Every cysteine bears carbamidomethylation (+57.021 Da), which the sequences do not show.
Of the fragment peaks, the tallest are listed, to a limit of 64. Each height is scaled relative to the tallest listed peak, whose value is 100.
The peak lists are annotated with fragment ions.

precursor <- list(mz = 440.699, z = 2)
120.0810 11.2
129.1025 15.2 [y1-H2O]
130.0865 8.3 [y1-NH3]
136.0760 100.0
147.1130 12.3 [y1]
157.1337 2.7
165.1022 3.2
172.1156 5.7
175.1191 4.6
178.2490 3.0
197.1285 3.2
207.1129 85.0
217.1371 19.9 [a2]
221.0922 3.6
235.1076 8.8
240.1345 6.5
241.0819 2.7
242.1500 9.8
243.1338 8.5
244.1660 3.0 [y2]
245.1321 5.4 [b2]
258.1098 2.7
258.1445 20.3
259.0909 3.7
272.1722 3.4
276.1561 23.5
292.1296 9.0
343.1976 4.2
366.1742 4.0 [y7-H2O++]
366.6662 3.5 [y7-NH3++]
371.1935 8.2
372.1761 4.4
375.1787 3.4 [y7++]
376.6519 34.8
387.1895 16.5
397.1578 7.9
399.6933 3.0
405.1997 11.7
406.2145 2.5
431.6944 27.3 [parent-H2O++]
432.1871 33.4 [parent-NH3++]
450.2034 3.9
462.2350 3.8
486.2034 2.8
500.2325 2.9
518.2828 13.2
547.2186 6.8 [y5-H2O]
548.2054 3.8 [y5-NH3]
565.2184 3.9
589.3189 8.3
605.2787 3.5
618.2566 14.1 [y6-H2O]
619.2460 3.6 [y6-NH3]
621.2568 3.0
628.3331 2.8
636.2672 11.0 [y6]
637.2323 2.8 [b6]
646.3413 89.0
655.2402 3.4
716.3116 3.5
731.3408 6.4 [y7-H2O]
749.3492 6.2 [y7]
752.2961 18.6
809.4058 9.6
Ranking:
#1 MLADPAPK plus a calcium ion in place of two protons (+37.947 Da), site not determined [fairly confident]
Measured neutral mass: 879.383 Da

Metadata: Sample source (organism): Moorella thermoacetica ATCC 39073. Cleavage enzyme: trypsin. Acquisition: HCD on Orbitrap Fusion Lumos.